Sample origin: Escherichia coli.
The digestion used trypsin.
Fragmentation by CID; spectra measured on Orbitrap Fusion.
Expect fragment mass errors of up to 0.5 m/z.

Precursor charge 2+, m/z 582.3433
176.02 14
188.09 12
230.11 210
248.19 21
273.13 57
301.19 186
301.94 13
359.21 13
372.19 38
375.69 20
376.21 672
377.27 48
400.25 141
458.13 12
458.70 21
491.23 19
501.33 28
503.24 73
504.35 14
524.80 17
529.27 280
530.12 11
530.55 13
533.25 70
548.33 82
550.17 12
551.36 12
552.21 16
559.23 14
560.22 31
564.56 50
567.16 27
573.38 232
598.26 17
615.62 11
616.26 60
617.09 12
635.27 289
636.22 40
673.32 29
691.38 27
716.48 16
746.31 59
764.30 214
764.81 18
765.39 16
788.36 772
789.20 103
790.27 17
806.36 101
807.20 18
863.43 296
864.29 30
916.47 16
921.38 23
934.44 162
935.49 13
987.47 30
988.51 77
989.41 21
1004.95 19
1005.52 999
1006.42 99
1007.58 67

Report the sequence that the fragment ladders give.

In neutral form, the 2+ precursor at m/z 582.3433 has a mass of 1162.672 Da.

y series, read from the C-terminus, beginning at water plus a proton (19.018):
y1 376.21: +357.19 = K(+229.16)
y3 548.33: +172.12 = a gap, perhaps A + T, or D + G
y4 635.27: +86.94 = S
y5 764.30: +129.03 = E
y6 863.43: +99.13 = V
Subtracting the last y ion from MH+: 300.25 = A with the terminal +229.16

We read the b series from the N-terminus, starting from a proton (1.007):
b1 301.19: +300.18 = A with the terminal +229.16
b2 400.25: +99.06 = V
b3 529.27: +129.02 = E
b4 616.26: +86.99 = S
b5 673.32: +57.06 = G
b6 788.36: +115.04 = D
MH+ minus water minus the last b ion: 357.31 = K(+229.16)

We match the spectrum to (+229.16)-AVESGDK(+229.16), calculated mass 1162.660 Da.

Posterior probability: 0.99
What each peak is: 376.21 (y1), 548.33 (y3), 635.27 (y4), 764.30 (y5), 863.43 (y6), 301.19 (b1), 400.25 (b2), 529.27 (b3), 616.26 (b4), 673.32 (b5), 788.36 (b6), 746.31 (y5-H2O), 273.13 (a1), 372.19 (a2), 501.33 (a3), 573.38 (parent-H2O++), 377.27 (y1 M+1), 530.12 (b3 M+1), 617.09 (b4 M+1), 636.22 (y4 M+1), 789.20 (b6 M+1), 864.29 (y6 M+1)